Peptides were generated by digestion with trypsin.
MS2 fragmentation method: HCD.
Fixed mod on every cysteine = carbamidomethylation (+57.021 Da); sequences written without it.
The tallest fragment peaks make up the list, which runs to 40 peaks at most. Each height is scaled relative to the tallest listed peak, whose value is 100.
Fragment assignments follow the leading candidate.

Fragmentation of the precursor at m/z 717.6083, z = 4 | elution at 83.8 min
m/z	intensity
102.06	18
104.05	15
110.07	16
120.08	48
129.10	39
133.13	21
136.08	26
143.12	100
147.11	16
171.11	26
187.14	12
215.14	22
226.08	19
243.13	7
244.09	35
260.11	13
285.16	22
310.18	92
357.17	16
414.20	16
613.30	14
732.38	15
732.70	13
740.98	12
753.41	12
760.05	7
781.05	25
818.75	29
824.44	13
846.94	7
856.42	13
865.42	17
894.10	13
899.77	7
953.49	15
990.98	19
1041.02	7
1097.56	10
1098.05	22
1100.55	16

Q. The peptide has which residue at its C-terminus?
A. K, that is, lysine.

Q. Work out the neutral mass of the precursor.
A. 2866.404 Da, obtained as 4 × (m/z − 1.00728).

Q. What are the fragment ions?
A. 147.11 y1 +K; 310.18 y2 +Y; 753.41 y6; 824.44 y7 +A; 953.49 y8 +E; 1100.55 y9 +F; 846.94 y14++; 990.98 y16++ +CQ; 1097.56 y18++ +NV; 781.05 y19+++ +M[Oxidation]; 818.75 y20+++ +L; 899.77 y22+++ +NE; 171.11 b2 +GL; 285.16 b3 +N; 414.20 b4 +E; 129.10 y1-H2O; 143.12 a2; 215.14 internal EL-CO; 226.08 internal NE-H2O; 243.13 internal EL; 244.09 internal NE; 260.11 internal VC; 357.17 internal LNE; 102.06 E immonium; 104.05 M immonium; 110.07 H immonium; 120.08 F immonium; 136.08 Y immonium; 1098.05 y18++ 13C

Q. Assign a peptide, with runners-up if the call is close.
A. GLNELM[Oxidation]NVCQHVLDKFEASIKDYK [almost certain, 99%]